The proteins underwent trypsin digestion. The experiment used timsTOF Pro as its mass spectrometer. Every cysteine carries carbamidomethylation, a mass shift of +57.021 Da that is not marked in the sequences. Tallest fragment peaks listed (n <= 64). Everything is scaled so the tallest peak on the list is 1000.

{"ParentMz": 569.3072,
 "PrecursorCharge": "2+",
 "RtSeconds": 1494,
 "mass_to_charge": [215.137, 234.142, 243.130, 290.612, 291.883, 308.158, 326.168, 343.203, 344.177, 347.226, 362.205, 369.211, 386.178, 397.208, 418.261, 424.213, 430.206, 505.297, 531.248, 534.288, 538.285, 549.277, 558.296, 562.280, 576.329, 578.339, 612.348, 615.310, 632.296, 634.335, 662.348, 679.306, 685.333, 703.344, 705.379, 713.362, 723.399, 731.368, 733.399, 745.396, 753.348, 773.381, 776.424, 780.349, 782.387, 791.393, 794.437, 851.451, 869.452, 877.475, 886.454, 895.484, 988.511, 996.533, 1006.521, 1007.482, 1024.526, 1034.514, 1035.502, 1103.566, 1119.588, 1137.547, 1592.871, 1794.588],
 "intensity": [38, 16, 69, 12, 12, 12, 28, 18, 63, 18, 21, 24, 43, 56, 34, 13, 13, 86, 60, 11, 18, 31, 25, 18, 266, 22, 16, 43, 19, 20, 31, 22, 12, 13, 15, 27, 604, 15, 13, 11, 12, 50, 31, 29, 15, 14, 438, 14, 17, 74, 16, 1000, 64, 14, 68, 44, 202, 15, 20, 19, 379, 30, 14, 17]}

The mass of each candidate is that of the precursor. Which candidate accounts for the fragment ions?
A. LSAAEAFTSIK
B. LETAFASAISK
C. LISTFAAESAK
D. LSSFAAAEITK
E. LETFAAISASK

Answer: B
Matches (b and y ions) = 4 for A, 14 for B, 1 for C, 1 for D and 9 for E.

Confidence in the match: 99%
Identified fragments:
mz,ion
234.14,y2
347.23,y3
418.26,y4
505.30,y5
576.33,y6
723.40,y7
362.21,y7 2+
794.44,y8
895.48,y9
1024.53,y10
243.13,b2
344.18,b3
562.28,b5
791.39,b8
705.38,y7-H2O
776.42,y8-H2O
877.48,y9-H2O
1006.52,y10-H2O
1007.48,y10-NH3
326.17,b3-H2O
397.21,b4-H2O
615.31,b6-H2O
773.38,b8-H2O
886.45,b9-H2O
215.14,a2
534.29,a5